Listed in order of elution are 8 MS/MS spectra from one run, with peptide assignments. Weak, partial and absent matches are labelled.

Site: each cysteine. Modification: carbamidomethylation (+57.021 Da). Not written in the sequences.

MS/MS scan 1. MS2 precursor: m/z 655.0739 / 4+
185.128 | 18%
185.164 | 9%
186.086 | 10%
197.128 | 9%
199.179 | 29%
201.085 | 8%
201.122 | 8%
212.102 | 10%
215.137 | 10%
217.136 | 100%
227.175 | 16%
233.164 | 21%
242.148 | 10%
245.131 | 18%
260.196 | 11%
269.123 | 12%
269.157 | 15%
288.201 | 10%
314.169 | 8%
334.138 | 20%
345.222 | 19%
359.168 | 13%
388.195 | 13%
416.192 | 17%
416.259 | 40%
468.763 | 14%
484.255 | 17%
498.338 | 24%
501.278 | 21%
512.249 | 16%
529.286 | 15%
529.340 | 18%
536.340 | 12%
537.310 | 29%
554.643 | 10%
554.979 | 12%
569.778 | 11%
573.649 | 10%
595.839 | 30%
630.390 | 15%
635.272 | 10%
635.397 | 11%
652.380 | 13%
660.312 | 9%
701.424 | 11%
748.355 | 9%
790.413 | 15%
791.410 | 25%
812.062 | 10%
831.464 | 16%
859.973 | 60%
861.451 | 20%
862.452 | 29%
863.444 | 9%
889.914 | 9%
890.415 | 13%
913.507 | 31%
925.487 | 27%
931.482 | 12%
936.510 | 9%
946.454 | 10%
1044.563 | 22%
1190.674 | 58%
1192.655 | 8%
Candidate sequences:
* LANAGADIIGINCHFDPDATLAGIR with a sodium ion in place of a proton (+21.982 Da); the site is not settled - 0.40
Peak annotations:
- 185.128: b2
- 288.201: y2
- 345.222: y3
- 416.259: y4
- 529.340: y5
- 630.390: y6
- 635.272: b7
- 701.424: y7
- 748.355: b8
- 913.507: y9

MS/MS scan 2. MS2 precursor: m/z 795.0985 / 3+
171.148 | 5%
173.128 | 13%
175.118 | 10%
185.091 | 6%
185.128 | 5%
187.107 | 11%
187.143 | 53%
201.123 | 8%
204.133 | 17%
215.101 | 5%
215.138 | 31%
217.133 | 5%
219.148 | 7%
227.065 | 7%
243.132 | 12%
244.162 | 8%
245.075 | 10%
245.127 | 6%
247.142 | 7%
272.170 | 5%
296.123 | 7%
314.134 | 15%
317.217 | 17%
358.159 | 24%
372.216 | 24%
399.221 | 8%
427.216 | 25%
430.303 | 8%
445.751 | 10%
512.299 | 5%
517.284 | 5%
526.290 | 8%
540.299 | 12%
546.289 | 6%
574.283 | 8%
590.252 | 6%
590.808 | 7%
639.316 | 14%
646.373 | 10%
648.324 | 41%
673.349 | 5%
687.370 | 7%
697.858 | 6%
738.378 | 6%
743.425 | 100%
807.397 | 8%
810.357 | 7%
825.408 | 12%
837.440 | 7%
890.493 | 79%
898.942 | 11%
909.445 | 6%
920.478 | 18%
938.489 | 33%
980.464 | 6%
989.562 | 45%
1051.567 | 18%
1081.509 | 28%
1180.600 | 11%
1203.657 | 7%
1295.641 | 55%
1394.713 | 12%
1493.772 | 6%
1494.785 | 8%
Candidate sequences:
* TLTAVHDSILEDVVFPSEIIGK - 0.75
Peak annotations:
- 173.128: internal SI-CO
- 185.091: internal PS
- 187.107: y2-NH3
- 187.143: a2
- 201.123: internal SI
- 204.133: y2
- 215.101: internal DV
- 215.138: b2
- 217.133: internal FP-CO
- 219.148: internal VF-CO
- 227.065: internal ED-H2O
- 243.132: internal LE
- 245.075: internal ED
- 245.127: internal FP
- 247.142: internal VF
- 296.123: internal PSE-H2O
- 314.134: internal PSE
- 317.217: y3
- 358.159: internal LED
- 372.216: y7 2+
- 427.216: internal PSEI
- 430.303: y4
- 445.751: y8 2+
- 517.284: b10-H2O 2+
- 526.290: b10 2+
- 540.299: internal PSEII
- 590.808: b11 2+
- 639.316: b12-H2O 2+
- 646.373: y6
- 648.324: b12 2+
- 697.858: b13 2+
- 738.378: b7
- 743.425: y7
- 807.397: b8-H2O
- 825.408: b8
- 890.493: y8
- 920.478: b9-H2O
- 938.489: b9
- 989.562: y9
- 1051.567: b10
- 1203.657: y11
- 1295.641: b12
- 1394.713: b13
- 1493.772: b14
- 1494.785: b14 M+1

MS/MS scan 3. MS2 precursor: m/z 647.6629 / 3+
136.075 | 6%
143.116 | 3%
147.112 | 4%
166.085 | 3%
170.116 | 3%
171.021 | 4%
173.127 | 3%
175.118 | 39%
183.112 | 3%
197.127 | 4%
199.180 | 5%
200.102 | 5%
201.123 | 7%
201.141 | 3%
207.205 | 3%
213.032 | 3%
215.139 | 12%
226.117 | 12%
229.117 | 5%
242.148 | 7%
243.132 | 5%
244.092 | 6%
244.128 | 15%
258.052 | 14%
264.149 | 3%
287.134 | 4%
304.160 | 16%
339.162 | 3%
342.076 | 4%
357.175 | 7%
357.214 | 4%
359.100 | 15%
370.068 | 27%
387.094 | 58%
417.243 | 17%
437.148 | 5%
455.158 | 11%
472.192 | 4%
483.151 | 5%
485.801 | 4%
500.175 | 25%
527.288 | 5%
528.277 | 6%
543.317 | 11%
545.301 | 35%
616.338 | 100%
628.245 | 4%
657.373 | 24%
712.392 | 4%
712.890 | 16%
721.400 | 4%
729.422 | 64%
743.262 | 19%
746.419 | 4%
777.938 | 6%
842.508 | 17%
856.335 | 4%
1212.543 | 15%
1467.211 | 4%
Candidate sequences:
* CN(-17.03)ELQDIDKILAQIER - 0.75
Peak annotations:
- 175.118: y1
- 200.102: internal AQ
- 201.123: internal DI-CO
- 215.139: internal EL-CO
- 229.117: internal DI
- 242.148: internal LQ
- 243.132: internal EL
- 244.092: internal QD
- 244.128: internal DK
- 258.052: b2
- 264.149: y4-H2O 2+
- 287.134: y2-NH3
- 304.160: y2
- 357.175: internal LQD
- 357.214: internal IDK
- 359.100: a3
- 370.068: b3-NH3
- 387.094: b3
- 417.243: y3
- 483.151: b4-NH3
- 485.801: y8 2+
- 500.175: b4
- 527.288: y4-H2O
- 528.277: y4-NH3
- 543.317: y9 2+
- 545.301: y4
- 616.338: y5
- 657.373: y11 2+
- 712.392: y6-NH3
- 712.890: y12-NH3 2+
- 721.400: y12 2+
- 729.422: y6
- 743.262: b6
- 777.938: y13 2+
- 842.508: y7
- 856.335: b7
- 1212.543: b10

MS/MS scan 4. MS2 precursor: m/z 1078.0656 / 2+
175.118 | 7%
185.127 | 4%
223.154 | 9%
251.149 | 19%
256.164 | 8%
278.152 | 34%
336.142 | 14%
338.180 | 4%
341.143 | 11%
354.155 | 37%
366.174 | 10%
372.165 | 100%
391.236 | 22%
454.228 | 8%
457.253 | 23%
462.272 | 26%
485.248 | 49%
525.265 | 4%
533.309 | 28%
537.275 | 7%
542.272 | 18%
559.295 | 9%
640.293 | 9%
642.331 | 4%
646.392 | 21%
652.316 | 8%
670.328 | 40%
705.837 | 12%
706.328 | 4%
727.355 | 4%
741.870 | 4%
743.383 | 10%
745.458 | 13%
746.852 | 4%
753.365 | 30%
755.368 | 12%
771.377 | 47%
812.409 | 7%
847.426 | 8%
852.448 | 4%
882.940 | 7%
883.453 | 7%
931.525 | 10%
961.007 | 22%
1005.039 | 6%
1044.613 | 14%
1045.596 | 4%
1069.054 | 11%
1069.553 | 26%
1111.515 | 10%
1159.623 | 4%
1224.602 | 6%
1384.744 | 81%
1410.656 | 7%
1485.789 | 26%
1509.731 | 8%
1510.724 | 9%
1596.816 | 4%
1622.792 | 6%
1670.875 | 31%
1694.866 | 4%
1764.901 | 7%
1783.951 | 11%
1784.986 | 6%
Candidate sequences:
* FSHLGQTPQDIADVIAALMK - 0.75
Peak annotations:
- 185.127: internal IA
- 223.154: internal HL-CO
- 251.149: internal HL
- 256.164: internal IAA
- 278.152: y2
- 338.180: internal SHL
- 341.143: internal PQD
- 354.155: b3-H2O
- 372.165: b3
- 391.236: y3
- 454.228: internal PQDI
- 457.253: a4
- 462.272: y4
- 485.248: b4
- 525.265: internal PQDIA
- 533.309: y5
- 542.272: b5
- 640.293: internal PQDIAD
- 642.331: a6
- 646.392: y6
- 652.316: b6-H2O
- 670.328: b6
- 705.837: b13 2+
- 743.383: a7
- 745.458: y7
- 746.852: b14-NH3 2+
- 753.365: b7-H2O
- 755.368: b14 2+
- 771.377: b7
- 847.426: b16 2+
- 882.940: b17 2+
- 931.525: y9
- 961.007: y18 2+
- 1044.613: y10
- 1069.054: prec-H2O 2+
- 1069.553: prec-NH3 2+
- 1111.515: b10
- 1159.623: y11
- 1224.602: b11
- 1384.744: y13
- 1410.656: b13
- 1485.789: y14
- 1509.731: b14
- 1510.724: b14 M+1
- 1596.816: y15-NH3
- 1622.792: b15
- 1670.875: y16
- 1764.901: b17
- 1783.951: y17

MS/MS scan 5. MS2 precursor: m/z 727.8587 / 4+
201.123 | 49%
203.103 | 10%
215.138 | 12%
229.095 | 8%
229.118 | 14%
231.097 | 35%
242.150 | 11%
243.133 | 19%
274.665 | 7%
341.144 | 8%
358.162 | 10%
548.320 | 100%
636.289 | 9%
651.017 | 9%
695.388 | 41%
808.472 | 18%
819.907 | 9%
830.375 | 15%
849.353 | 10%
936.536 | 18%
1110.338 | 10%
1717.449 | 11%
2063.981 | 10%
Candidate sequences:
* TELEEVEIYNNFEDFVQLFPIYR at M+1 - 0.85
Modified residues: none | Backbone bonds with an ion: 6 of 22 | Protein match: C2 domain-containing protein (TRIADDRAFT_58489, B3S2U9) | Order not shown by the fragments: T1-E2, L3-E7, I8-V16, P20-R23
Peak annotations:
- 201.123: internal EV-CO
- 203.103: a2
- 215.138: internal EL-CO
- 229.095: internal NN
- 229.118: internal EV
- 231.097: b2
- 242.150: internal QL
- 243.133: internal EL
- 274.665: y4 2+
- 358.162: internal EEV
- 548.320: y4
- 695.388: y5
- 808.472: y6
- 830.375: b7
- 936.536: y7

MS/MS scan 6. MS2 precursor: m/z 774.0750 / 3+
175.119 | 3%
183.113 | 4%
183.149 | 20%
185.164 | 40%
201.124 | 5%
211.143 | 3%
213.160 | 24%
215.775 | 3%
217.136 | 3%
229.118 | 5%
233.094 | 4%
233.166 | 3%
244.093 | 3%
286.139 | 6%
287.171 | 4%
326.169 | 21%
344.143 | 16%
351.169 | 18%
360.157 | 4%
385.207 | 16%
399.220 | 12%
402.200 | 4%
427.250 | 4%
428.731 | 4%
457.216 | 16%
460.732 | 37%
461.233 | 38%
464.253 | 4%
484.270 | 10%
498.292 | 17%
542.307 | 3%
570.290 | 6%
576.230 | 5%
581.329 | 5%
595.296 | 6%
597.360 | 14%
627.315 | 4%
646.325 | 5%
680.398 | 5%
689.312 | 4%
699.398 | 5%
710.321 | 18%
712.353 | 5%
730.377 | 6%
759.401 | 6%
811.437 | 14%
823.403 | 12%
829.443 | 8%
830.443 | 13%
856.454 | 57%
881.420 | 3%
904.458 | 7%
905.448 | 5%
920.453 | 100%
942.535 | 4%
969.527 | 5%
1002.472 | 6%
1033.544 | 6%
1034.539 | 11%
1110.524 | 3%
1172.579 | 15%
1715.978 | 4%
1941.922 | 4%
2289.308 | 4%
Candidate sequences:
* IVVDAVTMLDDLLPLDMIGM(+15.99)K at M+2 - 0.99
Modified residues: oxidation on M20 | Backbone bonds with an ion: 14 of 20 | Protein match: T-complex protein 1 subunit eta (TRIADDRAFT_51102, B3SBX6) | Order not shown by the fragments: I1-V2, V3-D4, T7-M8, G19-K21
Peak annotations:
- 183.113: internal VT-H2O
- 183.149: internal LP-CO
- 185.164: a2
- 201.124: internal VT
- 211.143: internal LP
- 213.160: b2
- 229.118: internal LD
- 233.094: internal TM
- 286.139: internal VDA
- 287.171: y3-CH4SO
- 326.169: internal PLD
- 344.143: internal LDD
- 351.169: y3
- 360.157: internal MLD
- 385.207: internal VVDA
- 427.250: b4
- 428.731: y8-CH4SO 2+
- 460.732: y8 2+
- 461.233: y8 2+ M+1
- 464.253: y4
- 498.292: b5
- 595.296: y5
- 597.360: b6
- 627.315: internal PLDMIG
- 646.325: y6-CH4SO
- 680.398: b7-H2O
- 710.321: y6
- 759.401: y7-CH4SO
- 811.437: b8-H2O
- 823.403: y7
- 829.443: b8
- 830.443: b8 M+1
- 856.454: y8-CH4SO
- 920.453: y8
- 942.535: b9
- 1033.544: y9
- 1034.539: y9 M+1
- 1172.579: b11

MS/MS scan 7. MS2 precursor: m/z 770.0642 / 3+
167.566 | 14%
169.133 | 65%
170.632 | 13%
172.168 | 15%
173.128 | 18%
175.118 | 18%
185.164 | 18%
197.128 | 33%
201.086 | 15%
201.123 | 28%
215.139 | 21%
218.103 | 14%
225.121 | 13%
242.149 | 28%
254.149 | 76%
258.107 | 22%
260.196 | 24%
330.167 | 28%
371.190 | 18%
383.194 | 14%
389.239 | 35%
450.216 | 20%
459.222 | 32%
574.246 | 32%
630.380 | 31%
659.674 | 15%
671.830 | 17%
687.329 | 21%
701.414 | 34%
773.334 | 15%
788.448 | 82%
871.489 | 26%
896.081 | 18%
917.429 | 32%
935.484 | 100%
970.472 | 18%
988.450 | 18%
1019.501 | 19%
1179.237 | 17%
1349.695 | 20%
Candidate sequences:
* ASIPVFDDITEAIM(+15.99)SAIQEIK at M+1 - 0.90
Modified residues: oxidation on M14 | Backbone bonds with an ion: 7 of 20 | Protein match: EF-hand domain-containing protein (TRIADDRAFT_53313, B3RNW2) | Order not shown by the fragments: A1-I9, T10-I13, I17-Q18, I20-K21
Peak annotations:
- 254.149: b3-H2O
- 260.196: y2
- 330.167: internal DIT
- 371.190: internal IQE
- 389.239: y3
- 459.222: internal PVFD
- 574.246: internal PVFDD
- 630.380: y5
- 687.329: internal PVFDDI
- 701.414: y6
- 788.448: y7
- 871.489: y8-CH4SO
- 935.484: y8
- 1349.695: y12

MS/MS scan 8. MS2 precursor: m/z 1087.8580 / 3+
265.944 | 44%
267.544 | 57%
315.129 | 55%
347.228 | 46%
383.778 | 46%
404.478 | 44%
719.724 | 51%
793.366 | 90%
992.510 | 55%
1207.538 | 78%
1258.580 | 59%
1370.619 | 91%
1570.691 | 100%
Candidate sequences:
* NAEVAENIFLLFSELAEYDEGIEEMGSLK at M+1 - 0.60
Peak annotations:
- 315.129: b3
- 347.228: y3
- 793.366: y7
- 1207.538: y11
- 1370.619: y12
- 1570.691: y14

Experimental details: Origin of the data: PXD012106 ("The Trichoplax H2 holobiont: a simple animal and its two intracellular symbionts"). Taxonomy: Trichoplax sp. H2. Conditions of this sample: material: whole animals. The proteins had been digested by trypsin. Mass spectrometer: Q Exactive. Fragmentation method: HCD.